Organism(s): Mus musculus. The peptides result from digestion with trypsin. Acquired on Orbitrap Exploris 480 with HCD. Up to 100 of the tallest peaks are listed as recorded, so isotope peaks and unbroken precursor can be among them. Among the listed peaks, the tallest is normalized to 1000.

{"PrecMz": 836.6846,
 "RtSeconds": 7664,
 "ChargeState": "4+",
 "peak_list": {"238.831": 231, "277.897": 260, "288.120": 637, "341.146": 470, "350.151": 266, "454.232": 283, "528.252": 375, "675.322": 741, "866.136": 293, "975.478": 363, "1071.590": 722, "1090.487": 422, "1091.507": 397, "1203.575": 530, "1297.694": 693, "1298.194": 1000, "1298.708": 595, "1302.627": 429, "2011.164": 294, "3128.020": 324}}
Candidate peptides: {"AFMTADLPNELIELLEKIVLDNSVFSEHR": "good, 90%"}
Modifications: none
Chemical formula: C150H239N37O47S
Calculated monoisotopic mass: 3342.7170 Da
Explained intensity: 67%
Cleavages seen: 8 of 28
Fragment ions:
1298.194: y22^2 13C
675.322: y5
1297.694: y22^2
288.120: int TAD
1203.575: b11
341.146: int PNE
1302.627: y11
1090.487: b10
528.252: y4
975.478: y8
454.232: int LPNE
350.151: b3